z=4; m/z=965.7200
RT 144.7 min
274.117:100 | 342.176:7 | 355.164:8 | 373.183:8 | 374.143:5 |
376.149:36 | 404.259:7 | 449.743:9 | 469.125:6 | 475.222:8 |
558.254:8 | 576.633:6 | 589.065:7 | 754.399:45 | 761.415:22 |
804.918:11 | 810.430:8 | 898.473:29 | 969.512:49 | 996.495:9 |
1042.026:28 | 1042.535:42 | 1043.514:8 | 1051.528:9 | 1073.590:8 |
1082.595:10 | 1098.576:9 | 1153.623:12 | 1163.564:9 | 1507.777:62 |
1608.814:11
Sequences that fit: {"SWVNQMESQTGEASKLPYDVTPEQALAHEEVKTR as its M+1 isotope": "probable, 85%"}
Modified residues: none
Formula: C166H260N46O58S
Monoisotopic mass: 3857.8530 Da
Source protein: Ras GTPase-activating-like protein IQGAP1 (IQGAP1, P46940)
Protein positions: 1097-1130
Protein's organism: Homo sapiens
Observed mass: 3858.851 Da (M+1 peak)
Residues whose order the peaks leave open: S1-W2, N4-K15, P17-V20, P22-Q24, E29-V31, K32-R34
Fragment assignments:
b2+	274.12
internal VNQ	342.18
internal PEQ	355.16
b3+	373.18
internal PYD	376.15
y3+	404.26
y7++	449.74
internal PYDV	475.22
y13++	754.40
y6+	761.42
y14++	804.92
y7+	898.47
y8+	969.51
y18++	1042.03
y18++ iso1	1042.54
y9+	1082.60
y19++	1098.58
y10+	1153.62
y13+	1507.78
y14+	1608.81

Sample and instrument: The origin of the sample is Homo sapiens. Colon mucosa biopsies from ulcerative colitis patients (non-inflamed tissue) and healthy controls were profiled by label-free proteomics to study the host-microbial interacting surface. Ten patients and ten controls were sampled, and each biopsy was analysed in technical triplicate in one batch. Sample details: material: colon mucosa biopsy (sigmoid); clinical group: ulcerative colitis (non-inflamed tissue); method: nanoLC C18, Q Exactive Plus, positive DDA, label-free. The enzyme used for digestion was trypsin. MS/MS fragmentation: HCD.